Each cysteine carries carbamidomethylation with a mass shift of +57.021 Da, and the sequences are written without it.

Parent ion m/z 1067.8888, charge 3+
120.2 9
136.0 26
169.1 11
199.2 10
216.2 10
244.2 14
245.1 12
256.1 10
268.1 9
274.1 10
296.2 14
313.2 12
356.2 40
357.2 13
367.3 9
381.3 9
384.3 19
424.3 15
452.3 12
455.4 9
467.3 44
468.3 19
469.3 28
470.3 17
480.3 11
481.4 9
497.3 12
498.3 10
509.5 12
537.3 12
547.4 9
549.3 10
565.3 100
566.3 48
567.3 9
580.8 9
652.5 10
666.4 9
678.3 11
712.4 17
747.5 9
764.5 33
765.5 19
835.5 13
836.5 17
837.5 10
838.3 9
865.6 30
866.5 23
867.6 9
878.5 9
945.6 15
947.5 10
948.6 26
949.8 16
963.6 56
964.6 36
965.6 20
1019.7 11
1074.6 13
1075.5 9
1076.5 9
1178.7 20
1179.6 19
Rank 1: LGGQLPVVAISLSEYPASGALSQPTSIPGS[Phospho]PK
P(correct): 0.99
Modifications: phosphorylation on S30
Matched intensity: 53%
Bond coverage: 12 of 31
Species: Homo sapiens
Precursor neutral mass: 3200.645 Da
Stretches of unproven order: L1-Q4, P6-V8, S11-L21, S22-Q23, T25-S26, G29-S30, P31-K32
Labelled peaks: 136.0 imm(Y); 244.2 y2; 313.2 y3-H3PO4; 356.2 b4; 357.2 b4 iso1; 452.3 b5-NH3; 467.3 y5-H3PO4; 468.3 y4; 469.3 b5; 565.3 y5; 678.3 y6; 747.5 b8-NH3 or y7-H2O; 764.5 b8; 835.5 b9; 865.6 y9-H3PO4; 866.5 y8; 867.6 y8 iso1; 948.6 b10; 949.8 b10 iso1; 963.6 y9; 964.6 y9 iso1; 1178.7 y11

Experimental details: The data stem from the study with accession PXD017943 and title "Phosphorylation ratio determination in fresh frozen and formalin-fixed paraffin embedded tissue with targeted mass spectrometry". Species of origin: Homo sapiens. The mass spectrometer was Orbitrap Fusion Lumos. Low-resolution MS/MS; allow 0.5 m/z on fragment masses.